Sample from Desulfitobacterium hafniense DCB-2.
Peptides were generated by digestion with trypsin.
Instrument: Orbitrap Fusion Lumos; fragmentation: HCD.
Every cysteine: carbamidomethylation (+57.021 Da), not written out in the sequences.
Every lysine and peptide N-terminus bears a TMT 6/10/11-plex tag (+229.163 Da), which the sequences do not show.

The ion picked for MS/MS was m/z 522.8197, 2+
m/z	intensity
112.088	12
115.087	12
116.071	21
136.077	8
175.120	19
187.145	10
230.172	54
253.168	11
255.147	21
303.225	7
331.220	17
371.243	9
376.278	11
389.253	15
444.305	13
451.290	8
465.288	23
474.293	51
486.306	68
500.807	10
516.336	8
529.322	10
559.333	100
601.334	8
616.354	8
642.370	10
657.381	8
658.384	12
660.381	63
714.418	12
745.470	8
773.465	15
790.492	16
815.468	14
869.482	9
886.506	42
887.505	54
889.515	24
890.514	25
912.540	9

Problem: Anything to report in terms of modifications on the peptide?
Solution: Modifications to report: none.

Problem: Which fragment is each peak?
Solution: 116.071 is y1 +P, 486.306 is y4 +TLR, 601.334 is y5 +D, 714.418 is y6 +L, 331.220 is b1 +T, 444.305 is b2 +L, 559.333 is b3 +D, 660.381 is b4 +T, 773.465 is b5 +L, 465.288 is b6²⁺ +R, 255.147 is y2-NH3, 642.370 is b4-H2O, 912.540 is b6-NH3, 303.225 is a1, 745.470 is a5, 371.243 is int. TLR, 112.088 is imm(R-NH3), 230.172 is cleaved tag

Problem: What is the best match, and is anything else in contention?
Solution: TLDTLRP, almost certain, 99%